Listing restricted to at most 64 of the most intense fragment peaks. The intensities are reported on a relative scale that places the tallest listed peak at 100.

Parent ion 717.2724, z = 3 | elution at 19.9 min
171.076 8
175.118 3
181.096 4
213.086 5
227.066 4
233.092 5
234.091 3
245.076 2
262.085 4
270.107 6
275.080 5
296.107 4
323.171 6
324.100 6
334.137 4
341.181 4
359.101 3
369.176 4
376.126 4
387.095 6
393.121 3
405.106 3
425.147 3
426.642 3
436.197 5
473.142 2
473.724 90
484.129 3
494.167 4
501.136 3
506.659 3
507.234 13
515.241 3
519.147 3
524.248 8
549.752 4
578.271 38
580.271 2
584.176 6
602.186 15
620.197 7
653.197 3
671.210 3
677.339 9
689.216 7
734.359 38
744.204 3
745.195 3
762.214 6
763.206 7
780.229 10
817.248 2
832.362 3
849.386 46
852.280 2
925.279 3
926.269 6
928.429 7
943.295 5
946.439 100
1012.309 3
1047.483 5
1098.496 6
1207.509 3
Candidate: EDC(cam)NTC(cam)YC(cam)TPN(deam)GVAAC(cam)TR, probability 0.99
PTMs: carbamidomethylation on C3, carbamidomethylation on C6, carbamidomethylation on C8, deamidation on N11 and carbamidomethylation on C16
Molecular formula: C82H128N26O34S4
Precursor error: -0.7 ppm
Intensity explained: 84%
Bond coverage: 15 of 17
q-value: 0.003
From protein: Pacifastin domain-containing protein (NEZAVI_LOCUS463, A0A9P0E112)
Organism: Nezara viridula
Precursor neutral mass: 2148.795 Da
Stretches of unproven order: E1-D2, C16-T17
Assignments: {"175.118": "y1", "213.086": "internal-PN(deam)", "227.066": "b2-H2O", "234.091": "internal-TC(cam)-CO", "245.076": "b2", "262.085": "internal-TC(cam)", "270.107": "internal-PN(deam)G", "275.080": "internal-C(cam)N", "296.107": "internal-C(cam)Y-CO", "324.100": "internal-C(cam)Y", "369.176": "internal-PN(deam)GV", "376.126": "internal-C(cam)NT", "387.095": "b3-H2O", "405.106": "b3", "425.147": "internal-TC(cam)Y", "436.197": "y3", "473.724": "y9(2+)", "484.129": "internal-C(cam)YC(cam)", "501.136": "b4-H2O", "507.234": "y4", "515.241": "y10-H2O(2+)", "519.147": "b4", "524.248": "y10(2+)", "578.271": "y5", "602.186": "b5-H2O", "620.197": "b5", "677.339": "y6", "734.359": "y7", "762.214": "b6-H2O", "763.206": "b6-NH3", "780.229": "b6", "832.362": "y8-NH3", "849.386": "y8", "925.279": "b7-H2O", "926.269": "b7-NH3", "928.429": "y9-H2O", "943.295": "b7", "946.439": "y9", "1047.483": "y10", "1207.509": "y11"}

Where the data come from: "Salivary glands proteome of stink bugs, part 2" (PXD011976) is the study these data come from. Taxon: Nezara viridula. The sample: material: salivary glands; sex and stage: mature female; extract: soluble protein extract, trypsin digest. For digestion, trypsin was used. The measurements were made on Q Exactive Plus.